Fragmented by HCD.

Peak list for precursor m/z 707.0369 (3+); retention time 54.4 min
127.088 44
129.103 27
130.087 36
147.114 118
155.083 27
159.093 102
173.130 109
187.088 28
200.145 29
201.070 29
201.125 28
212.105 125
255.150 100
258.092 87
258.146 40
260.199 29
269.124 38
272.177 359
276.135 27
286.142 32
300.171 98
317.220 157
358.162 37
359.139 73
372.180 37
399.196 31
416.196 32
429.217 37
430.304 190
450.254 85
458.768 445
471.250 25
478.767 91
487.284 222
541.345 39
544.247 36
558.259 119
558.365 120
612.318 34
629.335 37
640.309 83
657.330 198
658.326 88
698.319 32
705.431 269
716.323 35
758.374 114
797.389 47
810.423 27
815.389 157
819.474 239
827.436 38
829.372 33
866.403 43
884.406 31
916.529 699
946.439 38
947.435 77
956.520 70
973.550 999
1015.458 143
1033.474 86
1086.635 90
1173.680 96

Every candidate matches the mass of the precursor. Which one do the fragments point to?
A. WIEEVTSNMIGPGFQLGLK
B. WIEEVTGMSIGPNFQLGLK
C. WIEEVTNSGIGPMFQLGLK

Selected: B, WIEEVTGMSIGPNFQLGLK.

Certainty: very high, 99%
Interpreted peaks: internal-GP-CO (127.088) | y1-H2O (129.103) | y1-NH3 (130.087) | y1 (147.114) | internal-GP (155.083) | immonium W (159.093) | internal-VT-CO (173.130) | internal-VT (201.125) | internal-PN (212.105) | internal-VTG (258.146) | y2 (260.199) | internal-GPN (269.124) | a2 (272.177) | internal-FQ (276.135) | b2 (300.171) | y3 (317.220) | internal-EEV (358.162) | internal-IEE (372.180) | internal-GPNF (416.196) | b3 (429.217) | y4 (430.304) | y8-NH3++ (450.254) | y8++ (458.768) | internal-IEEV (471.250) | y9-NH3++ (478.767) | y9++ (487.284) | y5-NH3 (541.345) | b4 (558.259) | y5 (558.365) | a5 (629.335) | b5 (657.330) | y6 (705.431) | b6 (758.374) | b7-H2O (797.389) | b7 (815.389) | y7 (819.474) | y8 (916.529) | b8 (946.439) | y9-NH3 (956.520) | y9 (973.550) | b9-H2O (1015.458) | b9 (1033.474) | y10 (1086.635) | y11 (1173.680)